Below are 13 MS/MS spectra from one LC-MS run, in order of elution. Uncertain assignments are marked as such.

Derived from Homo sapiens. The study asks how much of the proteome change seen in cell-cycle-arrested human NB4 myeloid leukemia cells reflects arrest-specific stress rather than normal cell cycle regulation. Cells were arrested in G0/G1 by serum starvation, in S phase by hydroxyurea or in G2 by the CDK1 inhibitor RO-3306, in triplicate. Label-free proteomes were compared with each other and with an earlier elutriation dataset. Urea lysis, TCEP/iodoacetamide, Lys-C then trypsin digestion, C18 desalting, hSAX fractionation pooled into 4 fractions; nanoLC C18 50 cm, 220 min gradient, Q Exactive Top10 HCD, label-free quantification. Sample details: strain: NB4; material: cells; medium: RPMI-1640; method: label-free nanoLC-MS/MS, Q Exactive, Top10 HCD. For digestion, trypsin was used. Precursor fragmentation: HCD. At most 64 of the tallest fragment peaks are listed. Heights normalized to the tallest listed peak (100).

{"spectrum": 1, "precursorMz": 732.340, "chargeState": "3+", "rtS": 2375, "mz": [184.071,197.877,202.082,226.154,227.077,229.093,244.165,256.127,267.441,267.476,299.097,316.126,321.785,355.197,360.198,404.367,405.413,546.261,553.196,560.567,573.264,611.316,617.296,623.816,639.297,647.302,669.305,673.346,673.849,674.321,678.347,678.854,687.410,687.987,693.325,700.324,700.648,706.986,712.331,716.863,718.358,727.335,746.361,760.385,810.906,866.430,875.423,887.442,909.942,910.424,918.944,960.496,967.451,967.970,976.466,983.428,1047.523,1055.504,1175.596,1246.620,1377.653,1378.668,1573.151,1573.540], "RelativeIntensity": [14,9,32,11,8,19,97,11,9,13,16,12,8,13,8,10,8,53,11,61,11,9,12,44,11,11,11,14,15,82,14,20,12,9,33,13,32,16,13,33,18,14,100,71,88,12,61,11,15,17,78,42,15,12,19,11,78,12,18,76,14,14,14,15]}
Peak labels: 226.15 is y2-H2O+; 244.17 is y2+; 355.20 is y3-H2O+; 623.82 is y12++; 673.35 is y13++; 673.85 is y13++ 13C; 687.41 is y6+; 716.86 is y14++; 760.39 is y15++; 810.91 is y16++; 866.43 is y17-H2O++; 875.42 is y17++; 909.94 is y18-H2O++; 910.42 is y18-NH3++; 918.94 is y18++; 960.50 is y9+; 967.45 is y19-H2O++; 976.47 is y19++; 1047.52 is y10+; 1175.60 is y11+; 1246.62 is y12+
Peptide call: (ac)-SNDSETSSVAQSGSESKVEPK - 0.99
Mods: acetylation on the N-terminus
Calculated monoisotopic mass: 2193.9873 Da
Order taken from the database: S1-N2, G13-E15, S16-E19, P20-K21

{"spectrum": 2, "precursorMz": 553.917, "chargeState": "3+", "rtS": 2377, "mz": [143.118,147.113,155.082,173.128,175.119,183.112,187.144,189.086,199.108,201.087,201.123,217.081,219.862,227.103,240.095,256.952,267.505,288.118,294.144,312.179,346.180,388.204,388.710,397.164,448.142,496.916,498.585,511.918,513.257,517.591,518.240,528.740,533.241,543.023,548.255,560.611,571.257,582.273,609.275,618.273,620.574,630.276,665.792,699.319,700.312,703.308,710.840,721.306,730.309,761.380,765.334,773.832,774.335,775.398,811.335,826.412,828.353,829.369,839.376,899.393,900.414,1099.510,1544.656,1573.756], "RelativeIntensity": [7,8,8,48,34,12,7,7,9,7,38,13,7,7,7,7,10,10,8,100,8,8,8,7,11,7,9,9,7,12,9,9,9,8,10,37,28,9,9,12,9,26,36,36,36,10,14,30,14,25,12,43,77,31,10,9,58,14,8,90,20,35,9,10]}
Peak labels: 173.13 is a2+; 175.12 is y1+; 183.11 is b2-H2O+; 189.09 is SE-CO internal; 201.09 is EA internal; 201.12 is b2+; 217.08 is SE internal; 288.12 is SEA internal; 312.18 is y2+; 571.26 is y5+; 630.28 is y11++; 665.79 is y12++; 700.31 is y6+; 721.31 is y13-H2O++; 730.31 is y13++; 773.83 is y14++; 774.34 is y14++ 13C; 811.34 is y7-NH3+; 828.35 is y7+; 899.39 is y8+; 1099.51 is y10+
Peptide call: ISEAC(cam)SLAQQ(deam)SGDHR - 0.50; alternatively ISEAC(cam)SLAQ(deam)QSGDHR - 0.50
The site of the modification is ambiguous.
Organism: Homo sapiens

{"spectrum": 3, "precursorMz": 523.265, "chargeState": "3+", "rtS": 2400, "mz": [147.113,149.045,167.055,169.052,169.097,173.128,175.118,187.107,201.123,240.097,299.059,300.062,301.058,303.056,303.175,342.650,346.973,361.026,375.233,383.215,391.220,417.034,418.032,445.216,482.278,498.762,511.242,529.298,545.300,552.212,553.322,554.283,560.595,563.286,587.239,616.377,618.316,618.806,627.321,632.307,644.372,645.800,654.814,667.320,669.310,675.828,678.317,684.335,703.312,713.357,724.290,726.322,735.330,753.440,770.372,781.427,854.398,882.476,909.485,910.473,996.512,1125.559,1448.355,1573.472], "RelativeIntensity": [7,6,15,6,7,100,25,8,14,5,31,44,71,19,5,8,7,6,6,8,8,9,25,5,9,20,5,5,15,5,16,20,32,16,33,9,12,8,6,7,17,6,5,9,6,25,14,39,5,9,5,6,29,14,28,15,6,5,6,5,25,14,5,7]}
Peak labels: 173.13 is a2+; 175.12 is y1+; 201.12 is b2+; 303.18 is y2+; 391.22 is y6++; 498.76 is y9++; 545.30 is y4+; 554.28 is y10-H2O++; 563.29 is y10++; 618.32 is y11-H2O++; 618.81 is y11-NH3++; 627.32 is y11++; 644.37 is y5+; 675.83 is y12-NH3++; 684.34 is y12++; 781.43 is y6+; 909.49 is y8+; 996.51 is y9+; 1125.56 is y10+
Peptide call: SINQQ(deam)SGAHVELQR - 0.98
Mods: deamidation on Q5
Calculated monoisotopic mass: 1566.7750 Da
Organism: Homo sapiens
Order taken from the database: S1-I2, G7-A8, E11-L12

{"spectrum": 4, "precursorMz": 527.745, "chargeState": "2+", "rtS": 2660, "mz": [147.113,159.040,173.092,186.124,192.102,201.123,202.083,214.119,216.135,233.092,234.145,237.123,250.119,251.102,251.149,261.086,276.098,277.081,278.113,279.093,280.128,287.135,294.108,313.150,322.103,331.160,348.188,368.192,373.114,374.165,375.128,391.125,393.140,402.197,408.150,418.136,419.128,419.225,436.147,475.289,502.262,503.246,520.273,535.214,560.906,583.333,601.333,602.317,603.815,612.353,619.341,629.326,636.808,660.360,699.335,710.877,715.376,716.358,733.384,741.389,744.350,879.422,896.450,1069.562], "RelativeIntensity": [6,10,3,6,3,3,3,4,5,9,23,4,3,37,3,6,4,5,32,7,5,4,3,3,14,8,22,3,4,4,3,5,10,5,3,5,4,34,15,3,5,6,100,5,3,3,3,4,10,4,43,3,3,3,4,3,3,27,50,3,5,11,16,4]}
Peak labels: 147.11 is y1+; 159.04 is b1+; 173.09 is TA internal; 186.12 is NV-CO internal; 201.12 is VT internal; 202.08 is NS internal; 214.12 is NV internal; 216.14 is y2-H2O+; 234.15 is y2+; 250.12 is YN-CO internal; 278.11 is YN internal; 287.14 is TAN internal; 294.11 is a2+; 322.10 is b2+; 331.16 is y3-NH3+; 348.19 is y3+; 374.17 is TANS internal; 402.20 is y4-NH3+; 408.15 is a3+; 418.14 is b3-H2O+; 419.23 is y4+; 436.15 is b3+; 502.26 is y5-H2O+; 503.25 is y5-NH3+; 520.27 is y5+; 535.21 is b4+; 601.33 is y6-H2O+; 602.32 is y6-NH3+; 619.34 is y6+; 715.38 is y7-H2O+; 716.36 is y7-NH3+; 733.38 is y7+; 879.42 is y8-NH3+; 896.45 is y8+
Peptide call: (carb)-DYNVTANSK - 0.99
Mods: carbamylation on the N-terminus
Calculated monoisotopic mass: 1053.4727 Da
Organism: Homo sapiens
Order taken from the database: none

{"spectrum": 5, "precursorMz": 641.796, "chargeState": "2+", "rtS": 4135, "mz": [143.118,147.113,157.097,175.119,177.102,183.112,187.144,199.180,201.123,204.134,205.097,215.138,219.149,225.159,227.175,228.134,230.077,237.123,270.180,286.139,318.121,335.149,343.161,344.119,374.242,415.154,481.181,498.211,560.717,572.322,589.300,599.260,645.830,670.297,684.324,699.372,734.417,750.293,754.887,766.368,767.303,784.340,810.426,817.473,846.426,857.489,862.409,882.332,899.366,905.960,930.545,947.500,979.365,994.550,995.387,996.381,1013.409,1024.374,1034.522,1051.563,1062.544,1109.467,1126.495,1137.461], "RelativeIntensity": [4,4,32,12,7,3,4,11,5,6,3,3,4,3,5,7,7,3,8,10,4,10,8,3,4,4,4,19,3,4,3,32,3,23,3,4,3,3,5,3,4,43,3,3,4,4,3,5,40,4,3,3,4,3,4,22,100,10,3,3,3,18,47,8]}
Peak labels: 157.10 is b1+; 175.12 is y1+; 228.13 is IN internal; 230.08 is ND internal; 270.18 is b2+; 318.12 is y2-NH3+; 335.15 is y2+; 343.16 is IND internal; 344.12 is NDN internal; 415.15 is NDNA internal; 481.18 is y3-NH3+; 498.21 is y3+; 599.26 is y4+; 670.30 is y5+; 684.32 is b6+; 784.34 is y6+; 882.33 is y7-NH3+; 899.37 is y7+; 996.38 is y8-NH3+; 1013.41 is y8+; 1109.47 is y9-NH3+; 1126.50 is y9+
Peptide call: (carb)-IINDNATYC(cam)R - 0.99
Mods: carbamylation on the N-terminus and carbamidomethylation on C9
Calculated monoisotopic mass: 1281.5772 Da
Organism: Homo sapiens
Order taken from the database: none

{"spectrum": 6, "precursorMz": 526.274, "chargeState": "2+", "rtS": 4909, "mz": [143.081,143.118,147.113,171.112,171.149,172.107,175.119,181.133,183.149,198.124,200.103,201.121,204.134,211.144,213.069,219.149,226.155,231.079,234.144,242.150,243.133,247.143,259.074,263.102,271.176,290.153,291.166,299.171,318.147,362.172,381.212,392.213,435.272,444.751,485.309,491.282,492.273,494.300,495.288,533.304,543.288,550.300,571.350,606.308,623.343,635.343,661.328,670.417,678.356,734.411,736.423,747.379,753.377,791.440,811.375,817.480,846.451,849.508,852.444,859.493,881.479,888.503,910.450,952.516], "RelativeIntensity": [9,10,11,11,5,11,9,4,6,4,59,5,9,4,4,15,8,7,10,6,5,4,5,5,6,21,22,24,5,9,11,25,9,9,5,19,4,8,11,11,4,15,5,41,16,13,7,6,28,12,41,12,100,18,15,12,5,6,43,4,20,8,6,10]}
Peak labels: 147.11 is y1+; 172.11 is a2+; 200.10 is b2+; 201.12 is VT internal; 204.13 is y2+; 219.15 is VF-CO internal; 247.14 is VF internal; 263.10 is FD internal; 271.18 is a3+; 291.17 is y3+; 299.17 is b3+; 362.17 is VFD internal; 392.21 is y4+; 491.28 is y5+; 606.31 is y6+; 753.38 is y7+; 852.44 is y8+
Peptide call: (carb)-GVVFDVTSGK - 0.99
Mods: carbamylation on the N-terminus
Calculated monoisotopic mass: 1050.5346 Da
Organism: Homo sapiens
Order taken from the database: G1-V2

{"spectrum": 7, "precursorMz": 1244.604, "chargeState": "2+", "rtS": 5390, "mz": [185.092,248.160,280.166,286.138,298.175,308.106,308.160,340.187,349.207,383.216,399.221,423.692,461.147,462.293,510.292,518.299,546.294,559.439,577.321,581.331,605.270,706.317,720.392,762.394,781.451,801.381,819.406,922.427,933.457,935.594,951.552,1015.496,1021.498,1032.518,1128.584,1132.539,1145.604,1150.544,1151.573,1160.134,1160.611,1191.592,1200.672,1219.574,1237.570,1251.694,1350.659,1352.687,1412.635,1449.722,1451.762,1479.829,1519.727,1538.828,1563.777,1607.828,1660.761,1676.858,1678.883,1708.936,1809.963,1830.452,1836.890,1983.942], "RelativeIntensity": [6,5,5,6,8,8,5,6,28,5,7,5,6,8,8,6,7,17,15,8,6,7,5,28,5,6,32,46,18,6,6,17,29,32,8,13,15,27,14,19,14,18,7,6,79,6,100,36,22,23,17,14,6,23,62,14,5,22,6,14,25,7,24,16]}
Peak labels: 248.16 is y2+; 308.11 is FC(cam) internal; 349.21 is y3+; 461.15 is C(cam)GQD internal; 462.29 is y4+; 577.32 is y5+; 762.39 is y7+; 922.43 is y8+; 1021.50 is y9+; 1132.54 is y10-H2O+; 1150.54 is y10+; 1219.57 is y11-H2O+; 1237.57 is y11+; 1350.66 is y12+; 1449.72 is y13+; 1563.78 is y14+; 1676.86 is y15+; 1836.89 is y16+; 1983.94 is y17+
Peptide call: (ac)-M(ox)TTLFC(cam)INVLSEVC(cam)GQDITTK - 0.90
Mods: acetylation on the N-terminus, oxidation on M1, carbamidomethylation on C6 and carbamidomethylation on C14
Calculated monoisotopic mass: 2487.1695 Da
Organism: Homo sapiens
Order taken from the database: M1-L4, G15-Q16, T20-K21

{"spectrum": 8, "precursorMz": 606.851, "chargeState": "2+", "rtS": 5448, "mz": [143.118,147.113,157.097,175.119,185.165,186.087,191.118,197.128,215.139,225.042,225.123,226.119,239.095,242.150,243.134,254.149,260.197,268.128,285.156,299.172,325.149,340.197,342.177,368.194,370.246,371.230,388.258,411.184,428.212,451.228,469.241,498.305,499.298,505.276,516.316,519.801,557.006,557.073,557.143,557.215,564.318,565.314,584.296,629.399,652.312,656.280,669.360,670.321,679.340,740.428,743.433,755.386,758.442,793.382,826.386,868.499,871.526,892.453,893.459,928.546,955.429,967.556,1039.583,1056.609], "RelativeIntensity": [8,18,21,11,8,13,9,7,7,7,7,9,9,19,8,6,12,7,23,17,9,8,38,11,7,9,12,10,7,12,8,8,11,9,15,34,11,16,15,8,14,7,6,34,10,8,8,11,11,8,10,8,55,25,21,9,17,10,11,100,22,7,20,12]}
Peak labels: 147.11 is y1+; 157.10 is b1+; 186.09 is QG internal; 215.14 is LE-CO internal; 225.12 is LE-H2O internal; 242.15 is LQ internal; 243.13 is LE internal; 260.20 is y2+; 268.13 is b2-NH3+; 285.16 is b2+; 299.17 is QGL internal; 325.15 is b3-NH3+; 342.18 is b3+; 370.25 is y3-H2O+; 371.23 is y3-NH3+; 388.26 is y3+; 428.21 is QGLE internal; 498.31 is y4-H2O+; 516.32 is y4+; 519.80 is y9-H2O++; 629.40 is y5+; 740.43 is y6-H2O+; 758.44 is y6+; 871.53 is y7+; 928.55 is y8+; 1039.58 is y9-NH3+; 1056.61 is y9+
Peptide call: (carb)-IQGLELQQIK - 0.99
Mods: carbamylation on the N-terminus
Calculated monoisotopic mass: 1211.6874 Da
Organism: Homo sapiens
Order taken from the database: none

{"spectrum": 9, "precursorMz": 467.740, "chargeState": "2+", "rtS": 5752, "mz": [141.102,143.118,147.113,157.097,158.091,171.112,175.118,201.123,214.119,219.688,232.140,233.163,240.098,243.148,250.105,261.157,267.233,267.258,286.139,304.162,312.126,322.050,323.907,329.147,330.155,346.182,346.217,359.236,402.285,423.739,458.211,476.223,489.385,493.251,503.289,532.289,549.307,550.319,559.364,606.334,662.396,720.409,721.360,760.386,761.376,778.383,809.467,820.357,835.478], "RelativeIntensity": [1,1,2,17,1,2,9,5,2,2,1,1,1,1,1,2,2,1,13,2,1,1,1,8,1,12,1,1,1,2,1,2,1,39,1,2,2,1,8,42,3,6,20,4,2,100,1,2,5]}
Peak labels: 157.10 is b1+; 158.09 is y1-NH3+; 175.12 is y1+; 214.12 is b2+; 232.14 is y2+; 233.16 is LF-CO internal; 261.16 is LF internal; 286.14 is GDL internal; 329.15 is b3+; 346.18 is y3+; 476.22 is y4-NH3+; 493.25 is y4+; 606.33 is y5+; 721.36 is y6+; 778.38 is y7+
Peptide call: (carb)-IGDLFNGR - 0.99
Mods: carbamylation on the N-terminus
Calculated monoisotopic mass: 933.4668 Da
Order taken from the database: none

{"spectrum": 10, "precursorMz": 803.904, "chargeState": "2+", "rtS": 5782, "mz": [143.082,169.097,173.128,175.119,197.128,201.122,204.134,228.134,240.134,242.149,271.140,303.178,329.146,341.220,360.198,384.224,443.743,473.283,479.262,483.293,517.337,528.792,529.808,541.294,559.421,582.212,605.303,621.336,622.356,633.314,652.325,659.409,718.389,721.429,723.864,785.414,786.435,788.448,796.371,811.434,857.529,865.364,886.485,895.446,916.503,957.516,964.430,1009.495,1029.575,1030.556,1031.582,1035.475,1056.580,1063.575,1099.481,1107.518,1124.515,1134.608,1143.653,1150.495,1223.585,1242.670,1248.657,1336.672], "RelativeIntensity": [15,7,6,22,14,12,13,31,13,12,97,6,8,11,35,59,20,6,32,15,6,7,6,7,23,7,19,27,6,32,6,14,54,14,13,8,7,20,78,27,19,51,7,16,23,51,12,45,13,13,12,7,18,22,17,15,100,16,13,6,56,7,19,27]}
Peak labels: 143.08 is b1+; 175.12 is y1+; 242.15 is QL internal; 271.14 is b2+; 303.18 is y2+; 329.15 is VDN internal; 341.22 is QLV internal; 360.20 is y3+; 384.22 is b3+; 473.28 is y4+; 483.29 is b4+; 633.31 is y5+; 723.86 is y12-H2O++; 796.37 is y6+; 811.43 is b7+; 895.45 is y7+; 1009.50 is y8+; 1124.52 is y9+; 1223.59 is y10+; 1336.67 is y11+
Peptide call: (carb)-VQLVDNVYC(cam)IGQR - 0.99
Mods: carbamylation on the N-terminus and carbamidomethylation on C9
Calculated monoisotopic mass: 1605.7933 Da
Organism: Homo sapiens
Order taken from the database: none

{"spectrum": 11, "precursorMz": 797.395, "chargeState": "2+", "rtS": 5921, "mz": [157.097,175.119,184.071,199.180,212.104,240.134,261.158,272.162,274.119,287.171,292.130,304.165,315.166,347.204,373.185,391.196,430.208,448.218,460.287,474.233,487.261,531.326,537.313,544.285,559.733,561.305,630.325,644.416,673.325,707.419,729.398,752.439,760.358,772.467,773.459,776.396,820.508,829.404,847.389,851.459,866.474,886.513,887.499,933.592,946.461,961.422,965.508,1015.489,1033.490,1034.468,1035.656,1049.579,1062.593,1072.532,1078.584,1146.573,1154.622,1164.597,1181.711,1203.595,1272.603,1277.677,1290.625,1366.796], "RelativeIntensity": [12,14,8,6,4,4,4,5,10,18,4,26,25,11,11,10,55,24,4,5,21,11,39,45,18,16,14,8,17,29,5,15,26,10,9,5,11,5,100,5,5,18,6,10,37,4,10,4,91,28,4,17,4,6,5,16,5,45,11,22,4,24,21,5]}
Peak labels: 157.10 is b1+; 175.12 is y1+; 274.12 is FSG-H2O internal; 292.13 is FSG internal; 304.17 is b2+; 373.19 is b3-H2O+; 391.20 is b3+; 430.21 is b4-H2O+; 448.22 is b4+; 487.26 is y4+; 544.29 is y5+; 561.31 is b5+; 630.33 is b6-H2O+; 673.33 is y6+; 729.40 is b7-H2O+; 760.36 is y7+; 847.39 is y8+; 946.46 is y9+; 1033.49 is y10+; 1146.57 is y11+; 1203.60 is y12+; 1290.63 is y13+
Peptide call: (carb)-LFSGLSVSSEGPSQR - 0.99
Mods: carbamylation on the N-terminus
Calculated monoisotopic mass: 1592.7794 Da
Organism: Homo sapiens
Order taken from the database: P12-Q14

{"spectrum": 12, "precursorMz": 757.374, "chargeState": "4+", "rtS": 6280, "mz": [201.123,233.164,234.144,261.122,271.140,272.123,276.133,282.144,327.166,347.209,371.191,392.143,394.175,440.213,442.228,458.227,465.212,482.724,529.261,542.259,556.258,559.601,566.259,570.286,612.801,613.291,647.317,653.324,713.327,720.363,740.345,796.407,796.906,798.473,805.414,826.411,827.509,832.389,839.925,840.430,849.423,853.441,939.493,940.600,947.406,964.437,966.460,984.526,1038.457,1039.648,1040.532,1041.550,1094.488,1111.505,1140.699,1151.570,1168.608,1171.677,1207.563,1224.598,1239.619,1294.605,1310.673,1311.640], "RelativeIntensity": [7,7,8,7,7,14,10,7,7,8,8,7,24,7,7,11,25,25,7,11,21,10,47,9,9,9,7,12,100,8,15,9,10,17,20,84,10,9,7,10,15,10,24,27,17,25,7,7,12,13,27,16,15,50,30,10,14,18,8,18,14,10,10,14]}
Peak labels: 201.12 is IS internal; 234.14 is y2+; 271.14 is AAQ internal; 371.19 is PTTA internal; 392.14 is FED internal; 394.18 is y3+; 442.23 is PTTAA internal; 465.21 is b3+; 566.26 is y5+; 570.29 is PTTAAQ internal; 713.33 is y6+; 796.41 is y15-H2O++; 796.91 is y15-NH3++; 805.41 is y15++; 826.41 is y7+; 839.93 is y16-H2O++; 840.43 is y16-H2O++ 13C; 939.49 is y8+; 1040.53 is y9+; 1151.57 is y10-NH3+; 1168.61 is y10+; 1310.67 is y12+
Peptide call: (ac)-M(ox)KFDVFEDFISPTTAAQTLLFTAC(cam)SK - 0.90
Mods: acetylation on the N-terminus, oxidation on M1 and carbamidomethylation on C24
Calculated monoisotopic mass: 3025.4453 Da
Organism: Homo sapiens
Order taken from the database: M1-F3, D4-S11, P12-T14, T22-A23, S25-K26

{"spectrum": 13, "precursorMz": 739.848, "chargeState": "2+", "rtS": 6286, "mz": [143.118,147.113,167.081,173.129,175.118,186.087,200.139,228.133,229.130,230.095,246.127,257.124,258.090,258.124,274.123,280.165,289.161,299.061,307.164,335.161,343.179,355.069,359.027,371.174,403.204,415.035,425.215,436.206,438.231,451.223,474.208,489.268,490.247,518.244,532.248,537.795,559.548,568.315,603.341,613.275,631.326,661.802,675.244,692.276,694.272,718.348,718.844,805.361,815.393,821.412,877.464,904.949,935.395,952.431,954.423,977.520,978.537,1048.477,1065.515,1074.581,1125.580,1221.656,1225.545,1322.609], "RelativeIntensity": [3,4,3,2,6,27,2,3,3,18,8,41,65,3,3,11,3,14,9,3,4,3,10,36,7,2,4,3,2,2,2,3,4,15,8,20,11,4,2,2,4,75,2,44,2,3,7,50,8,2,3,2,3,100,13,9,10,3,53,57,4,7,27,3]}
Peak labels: 175.12 is y1+; 230.10 is PC(cam)-CO internal; 246.13 is C(cam)I-CO internal; 258.09 is PC(cam) internal; 274.12 is C(cam)I internal; 289.16 is y2+; 371.17 is PC(cam)I internal; 403.20 is y3+; 518.24 is PC(cam)IF internal; 532.25 is y4+; 613.28 is y9++; 631.33 is PC(cam)IFI internal; 661.80 is y10++; 675.24 is y5-NH3+; 692.28 is y5+; 805.36 is y6+; 935.40 is y7-NH3+; 952.43 is y7+; 1048.48 is y8-NH3+; 1065.52 is y8+; 1225.55 is y9+; 1322.61 is y10+
Peptide call: (carb)-LPC(cam)IFIC(cam)ENNR - 0.99
Mods: carbamylation on the N-terminus, carbamidomethylation on C3 and carbamidomethylation on C7
Calculated monoisotopic mass: 1477.6806 Da
Organism: Homo sapiens
Order taken from the database: none